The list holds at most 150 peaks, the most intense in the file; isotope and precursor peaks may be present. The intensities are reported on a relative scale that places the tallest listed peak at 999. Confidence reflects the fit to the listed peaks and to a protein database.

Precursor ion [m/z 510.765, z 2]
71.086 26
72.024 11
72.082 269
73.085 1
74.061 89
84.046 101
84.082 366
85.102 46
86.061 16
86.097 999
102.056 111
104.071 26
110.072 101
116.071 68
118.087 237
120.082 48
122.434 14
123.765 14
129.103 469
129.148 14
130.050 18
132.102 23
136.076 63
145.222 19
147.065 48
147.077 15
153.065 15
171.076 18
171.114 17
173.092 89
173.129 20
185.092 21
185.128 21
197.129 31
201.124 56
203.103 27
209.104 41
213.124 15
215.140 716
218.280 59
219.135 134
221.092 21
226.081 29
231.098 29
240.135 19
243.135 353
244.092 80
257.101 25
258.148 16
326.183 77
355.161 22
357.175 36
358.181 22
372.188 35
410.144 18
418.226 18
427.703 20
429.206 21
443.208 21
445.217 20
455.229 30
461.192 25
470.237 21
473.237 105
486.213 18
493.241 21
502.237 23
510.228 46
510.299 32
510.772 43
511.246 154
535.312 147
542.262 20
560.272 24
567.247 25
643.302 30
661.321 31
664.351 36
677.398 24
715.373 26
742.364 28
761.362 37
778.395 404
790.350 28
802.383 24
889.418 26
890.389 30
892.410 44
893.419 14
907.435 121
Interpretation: LENEKTSTV
Chance of being right: 0.99
Alternatives: n/a
Elemental formula: C42H73N11O18 | Calculated mass: 1019.5135 Da | Cleavages seen: 7 of 8 | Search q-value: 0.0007 | Residues whose order the peaks leave open: K5-T6
What each peak is:
mz,ion
72.082,imm(V)
73.085,imm(V) iso1
74.061,imm(T)
84.046,imm(E-H2O)
84.082,imm(K-NH3)
86.097,imm(L/I)
102.056,imm(E)
118.087,y1
201.124,y2-H2O
215.140,a2
219.135,y2
226.081,int(EN-H2O)
243.135,b2
244.092,int(EN)
357.175,b3
372.188,int(NEK)
445.217,y8-H2O^2+
473.237,int(NEKT)
486.213,b4
535.312,y5
664.351,y6
715.373,b6
761.362,y7-NH3
778.395,y7
802.383,b7
889.418,y8-H2O
907.435,y8

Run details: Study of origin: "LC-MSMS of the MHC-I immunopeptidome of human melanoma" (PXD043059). Source species: Homo sapiens. Recorded for this sample: extract: MHC class I immunoprecipitated peptides. The peptides were analyzed without enzymatic digestion. Instrument = orbitrap.